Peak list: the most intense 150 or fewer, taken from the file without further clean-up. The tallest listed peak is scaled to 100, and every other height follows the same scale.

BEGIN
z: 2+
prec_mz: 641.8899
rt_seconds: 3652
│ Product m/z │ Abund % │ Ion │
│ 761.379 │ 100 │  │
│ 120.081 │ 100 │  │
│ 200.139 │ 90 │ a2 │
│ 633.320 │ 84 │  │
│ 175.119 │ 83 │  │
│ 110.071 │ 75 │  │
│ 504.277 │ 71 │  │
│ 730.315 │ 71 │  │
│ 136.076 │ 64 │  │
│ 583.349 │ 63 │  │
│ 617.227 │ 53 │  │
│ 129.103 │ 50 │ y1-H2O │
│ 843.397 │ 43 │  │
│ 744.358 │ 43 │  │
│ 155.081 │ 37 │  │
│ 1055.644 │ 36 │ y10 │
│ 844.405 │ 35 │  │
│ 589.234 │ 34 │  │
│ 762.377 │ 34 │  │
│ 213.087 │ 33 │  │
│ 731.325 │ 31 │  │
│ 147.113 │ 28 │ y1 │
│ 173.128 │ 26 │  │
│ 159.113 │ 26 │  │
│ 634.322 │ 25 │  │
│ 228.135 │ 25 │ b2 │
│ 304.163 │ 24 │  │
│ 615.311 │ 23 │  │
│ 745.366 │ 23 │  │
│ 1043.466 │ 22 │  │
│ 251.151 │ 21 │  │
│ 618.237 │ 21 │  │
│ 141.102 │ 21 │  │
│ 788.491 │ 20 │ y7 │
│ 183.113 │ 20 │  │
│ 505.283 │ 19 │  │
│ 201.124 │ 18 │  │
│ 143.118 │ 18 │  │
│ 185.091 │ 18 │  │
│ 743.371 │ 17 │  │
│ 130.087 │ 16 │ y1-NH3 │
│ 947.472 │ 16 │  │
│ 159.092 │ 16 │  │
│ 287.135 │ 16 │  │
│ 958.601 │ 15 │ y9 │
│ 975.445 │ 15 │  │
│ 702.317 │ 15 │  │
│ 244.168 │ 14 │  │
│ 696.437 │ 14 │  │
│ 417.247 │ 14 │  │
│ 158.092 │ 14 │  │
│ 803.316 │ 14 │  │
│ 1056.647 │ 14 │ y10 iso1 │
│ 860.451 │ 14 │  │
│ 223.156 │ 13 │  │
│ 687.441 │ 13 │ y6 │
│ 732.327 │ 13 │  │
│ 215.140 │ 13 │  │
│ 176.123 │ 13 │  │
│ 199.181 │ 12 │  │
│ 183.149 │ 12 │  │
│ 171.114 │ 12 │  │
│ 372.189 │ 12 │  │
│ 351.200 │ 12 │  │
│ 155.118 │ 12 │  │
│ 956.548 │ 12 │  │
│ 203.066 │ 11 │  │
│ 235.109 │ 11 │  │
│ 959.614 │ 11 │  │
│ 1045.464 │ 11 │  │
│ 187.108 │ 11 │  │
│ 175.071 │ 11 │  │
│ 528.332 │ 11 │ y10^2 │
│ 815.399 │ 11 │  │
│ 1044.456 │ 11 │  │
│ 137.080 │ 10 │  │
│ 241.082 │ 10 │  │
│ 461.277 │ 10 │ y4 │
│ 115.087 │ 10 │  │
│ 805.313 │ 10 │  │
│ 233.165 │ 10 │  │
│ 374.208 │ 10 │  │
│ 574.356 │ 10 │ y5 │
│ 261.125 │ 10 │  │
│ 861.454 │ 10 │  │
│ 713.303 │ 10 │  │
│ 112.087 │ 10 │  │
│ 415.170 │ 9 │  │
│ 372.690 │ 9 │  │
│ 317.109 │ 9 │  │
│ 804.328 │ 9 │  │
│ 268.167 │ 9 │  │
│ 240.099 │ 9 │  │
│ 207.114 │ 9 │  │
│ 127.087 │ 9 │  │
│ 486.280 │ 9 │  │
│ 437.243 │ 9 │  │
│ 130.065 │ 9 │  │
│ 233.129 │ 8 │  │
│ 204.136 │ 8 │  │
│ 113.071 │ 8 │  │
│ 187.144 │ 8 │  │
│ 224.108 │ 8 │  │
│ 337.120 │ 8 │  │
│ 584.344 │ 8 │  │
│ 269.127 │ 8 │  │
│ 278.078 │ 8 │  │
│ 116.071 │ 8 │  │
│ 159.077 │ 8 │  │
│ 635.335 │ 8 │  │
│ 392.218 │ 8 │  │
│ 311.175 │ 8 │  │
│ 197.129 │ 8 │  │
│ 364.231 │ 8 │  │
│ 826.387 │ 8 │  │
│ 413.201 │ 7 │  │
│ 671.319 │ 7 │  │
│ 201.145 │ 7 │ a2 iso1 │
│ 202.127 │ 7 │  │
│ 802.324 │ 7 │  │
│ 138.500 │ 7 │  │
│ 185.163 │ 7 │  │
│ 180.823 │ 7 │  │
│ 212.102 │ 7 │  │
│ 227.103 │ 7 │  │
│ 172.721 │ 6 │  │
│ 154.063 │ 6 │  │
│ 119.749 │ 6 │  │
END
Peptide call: NIPGITLLNVTK 0.90
Modifications: none | Formula: C58H103N15O17 | Theoretical neutral mass: 1281.7656 Da | Precursor error: -0.3 ppm | Protein: Large ribosomal subunit protein uL4 (RPL4, G1SVW5) | Protein positions: 223-234 | Stretches of unproven order: N1-I2, G4-I5, N9-T11

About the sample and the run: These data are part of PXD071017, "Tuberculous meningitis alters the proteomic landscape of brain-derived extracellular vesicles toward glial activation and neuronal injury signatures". The sample under study is from Oryctolagus cuniculus. Sample details: material: brain-derived extracellular vesicles. enzyme=trypsin. Measurements were performed with Orbitrap Exploris 240 as the instrument.